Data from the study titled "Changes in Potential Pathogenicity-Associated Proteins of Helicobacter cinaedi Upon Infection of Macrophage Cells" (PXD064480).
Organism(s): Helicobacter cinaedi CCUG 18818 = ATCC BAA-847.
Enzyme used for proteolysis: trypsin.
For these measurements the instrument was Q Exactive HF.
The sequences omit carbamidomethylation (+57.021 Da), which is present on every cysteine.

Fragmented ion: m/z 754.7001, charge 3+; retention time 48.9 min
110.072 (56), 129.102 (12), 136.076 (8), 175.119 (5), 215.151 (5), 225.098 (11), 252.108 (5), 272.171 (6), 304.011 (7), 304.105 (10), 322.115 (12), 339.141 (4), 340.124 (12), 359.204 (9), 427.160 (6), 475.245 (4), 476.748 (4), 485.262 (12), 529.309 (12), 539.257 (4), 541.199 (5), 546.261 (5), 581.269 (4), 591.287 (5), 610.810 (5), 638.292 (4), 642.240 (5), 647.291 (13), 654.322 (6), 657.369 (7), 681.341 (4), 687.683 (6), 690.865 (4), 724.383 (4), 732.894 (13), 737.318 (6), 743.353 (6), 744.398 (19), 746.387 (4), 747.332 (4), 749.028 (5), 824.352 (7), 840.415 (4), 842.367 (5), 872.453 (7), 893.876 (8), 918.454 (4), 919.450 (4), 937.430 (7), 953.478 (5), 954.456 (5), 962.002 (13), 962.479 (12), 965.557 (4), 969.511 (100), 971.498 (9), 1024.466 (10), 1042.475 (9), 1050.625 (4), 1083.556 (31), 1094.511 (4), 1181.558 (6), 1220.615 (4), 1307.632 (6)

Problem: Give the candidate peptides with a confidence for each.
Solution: DSHSNTLSISHNPQSQGISPR, probability 99%

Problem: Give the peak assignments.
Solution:
ion	m/z
y9	969.511
immonium H	110.072
y10	1083.556
y7	744.398
b12++	647.291
y18++	962.002
b3-H2O	322.115
y9++	485.262
y5	529.309
b3	340.124
internal SH	225.098
b10-H2O	1024.466
y3	359.204
b10	1042.475
y6	657.369
y8	872.453
b8-H2O	824.352
b9-H2O	937.430
y12++	654.322
b4	427.160
y2	272.171
b7-H2O	737.318
y12	1307.632
b6	642.240
b5	541.199
b8	842.367
prec-NH3+++	749.028
y18-NH3++	953.478
y1	175.119
y11++	610.810
internal HN	252.108
b11-H2O++	581.269
internal HSN	339.141
b12-H2O++	638.292
y11	1220.615
y9-NH3++	476.748
y17++	918.454